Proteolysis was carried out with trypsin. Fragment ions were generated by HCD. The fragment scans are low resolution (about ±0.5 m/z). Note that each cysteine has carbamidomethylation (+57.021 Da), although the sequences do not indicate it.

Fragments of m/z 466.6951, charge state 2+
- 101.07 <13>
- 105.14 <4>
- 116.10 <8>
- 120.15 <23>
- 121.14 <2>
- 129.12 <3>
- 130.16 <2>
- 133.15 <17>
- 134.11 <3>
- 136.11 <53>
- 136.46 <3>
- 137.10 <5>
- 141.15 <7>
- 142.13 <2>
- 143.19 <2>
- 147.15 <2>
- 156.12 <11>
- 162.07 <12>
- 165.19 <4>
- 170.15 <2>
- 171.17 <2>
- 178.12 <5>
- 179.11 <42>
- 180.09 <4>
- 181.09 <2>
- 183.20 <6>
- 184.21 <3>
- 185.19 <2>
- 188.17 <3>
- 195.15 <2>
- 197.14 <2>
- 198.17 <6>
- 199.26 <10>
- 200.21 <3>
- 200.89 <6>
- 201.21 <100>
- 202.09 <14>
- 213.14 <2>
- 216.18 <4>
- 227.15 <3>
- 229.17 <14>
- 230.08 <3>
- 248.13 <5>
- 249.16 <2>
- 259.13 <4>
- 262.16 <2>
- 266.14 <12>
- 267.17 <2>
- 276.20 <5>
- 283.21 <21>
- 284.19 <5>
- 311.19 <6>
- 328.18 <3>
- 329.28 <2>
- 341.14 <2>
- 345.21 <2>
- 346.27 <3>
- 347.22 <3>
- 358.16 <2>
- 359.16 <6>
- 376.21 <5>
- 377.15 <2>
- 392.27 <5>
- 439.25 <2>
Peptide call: DIYFQSC
Certainty: likely, 80%
Peak identities: 201.21 [a2] | 136.11 [immonium Y] | 179.11 [y1] | 120.15 [immonium F] | 229.17 [b2] | 266.14 [y2] | 392.27 [b3]